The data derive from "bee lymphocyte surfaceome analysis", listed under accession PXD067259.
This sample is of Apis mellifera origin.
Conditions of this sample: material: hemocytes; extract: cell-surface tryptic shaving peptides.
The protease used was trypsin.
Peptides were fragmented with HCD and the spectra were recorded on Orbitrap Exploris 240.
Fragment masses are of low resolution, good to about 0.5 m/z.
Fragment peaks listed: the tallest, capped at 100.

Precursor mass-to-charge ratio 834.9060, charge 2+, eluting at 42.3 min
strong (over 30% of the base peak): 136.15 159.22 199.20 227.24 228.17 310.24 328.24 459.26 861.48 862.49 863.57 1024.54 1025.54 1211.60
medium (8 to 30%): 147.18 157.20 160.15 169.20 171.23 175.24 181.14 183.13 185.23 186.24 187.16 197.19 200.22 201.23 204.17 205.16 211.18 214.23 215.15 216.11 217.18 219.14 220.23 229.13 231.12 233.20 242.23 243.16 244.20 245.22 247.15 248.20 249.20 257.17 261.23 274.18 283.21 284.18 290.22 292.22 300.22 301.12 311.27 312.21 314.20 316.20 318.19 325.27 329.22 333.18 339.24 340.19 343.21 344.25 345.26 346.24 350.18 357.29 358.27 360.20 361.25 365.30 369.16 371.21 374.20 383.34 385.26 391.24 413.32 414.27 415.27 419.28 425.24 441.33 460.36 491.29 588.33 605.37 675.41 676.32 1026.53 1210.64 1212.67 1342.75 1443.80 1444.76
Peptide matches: {"LLTM[Oxidation]WFGESEANVR": "likely, 75%", "LLTMW[Oxidation]FGESEANVR": "unlikely, 25%"}
Species: Apis mellifera
Precursor neutral mass: 1667.797 Da
Ions assigned (first sequence):
157.20,y1-H2O
159.22,immonium W
175.24,y1
199.20,a2
227.24,b2
274.18,y2
300.22,a3
310.24,b3-H2O
328.24,b3
441.33,y4-H2O
459.26,y4
460.36,y4 isotope
588.33,y5
675.41,y6
861.48,y8
1210.64,b10